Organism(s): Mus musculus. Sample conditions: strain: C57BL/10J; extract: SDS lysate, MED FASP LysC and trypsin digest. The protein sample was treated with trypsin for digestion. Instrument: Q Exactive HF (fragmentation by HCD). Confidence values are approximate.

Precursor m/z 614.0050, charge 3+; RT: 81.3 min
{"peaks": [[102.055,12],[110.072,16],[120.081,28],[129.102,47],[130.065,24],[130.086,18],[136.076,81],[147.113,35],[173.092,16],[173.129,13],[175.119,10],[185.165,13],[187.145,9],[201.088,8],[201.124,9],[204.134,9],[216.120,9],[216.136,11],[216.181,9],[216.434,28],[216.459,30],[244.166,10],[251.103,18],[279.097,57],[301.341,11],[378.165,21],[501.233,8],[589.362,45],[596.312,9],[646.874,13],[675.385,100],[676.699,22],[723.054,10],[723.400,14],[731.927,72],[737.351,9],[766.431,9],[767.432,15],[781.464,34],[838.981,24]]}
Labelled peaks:
y1 175.119
y9^2 589.362
y10^2 646.874
y11^2 675.385
y12^2 731.927
y13^2 781.464
y14^2 838.981
b2 279.097
b3 378.165
a2 251.103
imm E 102.055
imm H 110.072
imm Y 136.076
Candidate peptides:
#1 YDVIGDQEHLRLLLR - 99%
Modifications: none | Chemical formula: C82H134N24O24 | Calculated mass: 1839.0003 Da | Mass error: -3.9 ppm | Protein match: Rap1 GTPase-activating protein 1 (Rap1gap, A2ALS5) | Residues: 118-132 | Taxon: Mus musculus | Observed mass: 1838.993 Da | Order taken from the database: Q7-L14